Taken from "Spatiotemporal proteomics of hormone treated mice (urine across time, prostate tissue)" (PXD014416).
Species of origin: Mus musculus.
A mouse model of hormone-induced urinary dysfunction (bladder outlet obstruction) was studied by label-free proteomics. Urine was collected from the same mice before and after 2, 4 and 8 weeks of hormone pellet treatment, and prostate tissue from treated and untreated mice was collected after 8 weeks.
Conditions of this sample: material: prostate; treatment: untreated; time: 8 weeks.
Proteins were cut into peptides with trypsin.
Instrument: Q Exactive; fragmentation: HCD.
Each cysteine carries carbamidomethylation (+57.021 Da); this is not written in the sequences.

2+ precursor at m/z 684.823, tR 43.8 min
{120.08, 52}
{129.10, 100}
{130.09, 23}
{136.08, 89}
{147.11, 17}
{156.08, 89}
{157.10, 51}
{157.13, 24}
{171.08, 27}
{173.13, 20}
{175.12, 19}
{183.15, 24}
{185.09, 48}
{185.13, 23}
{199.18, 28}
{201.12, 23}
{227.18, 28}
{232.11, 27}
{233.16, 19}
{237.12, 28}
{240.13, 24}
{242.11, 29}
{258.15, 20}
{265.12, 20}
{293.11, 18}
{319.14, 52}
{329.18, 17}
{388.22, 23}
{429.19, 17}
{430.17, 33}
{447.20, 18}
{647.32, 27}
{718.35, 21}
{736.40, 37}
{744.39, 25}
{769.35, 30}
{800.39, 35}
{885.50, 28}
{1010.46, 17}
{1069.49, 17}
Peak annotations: 129.10 = a2+, 156.08 = y1+, 136.08 = Y immonium, 319.14 = y2+, 157.10 = b2+, 430.17 = y3-NH3+, 237.12 = internal TY-CO, 647.32 = y5+, 240.13 = b3-H2O+, 201.12 = internal VT, 718.35 = y6+, 258.15 = b3+, 265.12 = internal TY, 173.13 = internal VT-CO, 293.11 = internal YE, 447.20 = y3+, 329.18 = internal SIQ, 429.19 = y3-H2O+, 1010.46 = y8+
Interpretation: GVTTYEASIQYH (99%)
PTMs: none
Bond coverage: 8 of 11
Specificity: one end was not made by the enzyme
Residues whose order the peaks leave open: G1-V2, Y5-E6, S8-I9